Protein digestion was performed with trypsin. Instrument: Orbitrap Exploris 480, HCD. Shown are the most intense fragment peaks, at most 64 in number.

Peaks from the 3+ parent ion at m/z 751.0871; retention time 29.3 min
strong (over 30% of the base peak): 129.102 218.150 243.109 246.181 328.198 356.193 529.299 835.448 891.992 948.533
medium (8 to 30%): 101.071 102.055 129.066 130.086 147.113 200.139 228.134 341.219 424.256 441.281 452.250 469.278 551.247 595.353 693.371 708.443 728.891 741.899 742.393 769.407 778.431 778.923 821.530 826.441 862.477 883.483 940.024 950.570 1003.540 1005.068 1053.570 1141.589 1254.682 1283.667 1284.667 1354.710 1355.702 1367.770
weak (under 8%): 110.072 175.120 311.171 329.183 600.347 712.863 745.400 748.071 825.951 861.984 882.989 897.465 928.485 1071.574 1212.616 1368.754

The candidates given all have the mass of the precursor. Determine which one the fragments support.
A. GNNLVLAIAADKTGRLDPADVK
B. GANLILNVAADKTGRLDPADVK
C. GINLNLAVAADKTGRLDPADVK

B - GANLILNVAADKTGRLDPADVK. A count of matched b and y ions gives 9 for A, 18 for B and 10 for C.

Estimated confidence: almost certain
Fragment assignments: 101.071 a2, 129.066 b2, 129.102 y1-H2O, 130.086 y1-NH3, 147.113 y1, 200.139 int(NL-CO), 228.134 int(NL), 243.109 b3, 246.181 y2, 328.198 a4, 341.219 int(NLI), 356.193 b4, 441.281 a5, 452.250 b5-NH3, 469.278 b5, 529.299 y5, 600.347 y11++, 693.371 y13++, 728.891 y14++, 778.431 y15++, 826.441 y16-H2O++, 835.448 y16++, 861.984 b17++, 882.989 y17-H2O++, 883.483 y17-NH3++, 891.992 y17++, 940.024 y18-NH3++, 948.533 y18++, 1003.540 b20++, 1005.068 y19++, 1053.570 y10-H2O, 1071.574 y10
Looks chimeric with: PRDIIILECTEAK (2+), giving 218.150 y2, 551.247 y5, 595.353 b5, 708.443 b6, 821.530 b7, 950.570 b8, 1283.667 b11, 1354.710 b12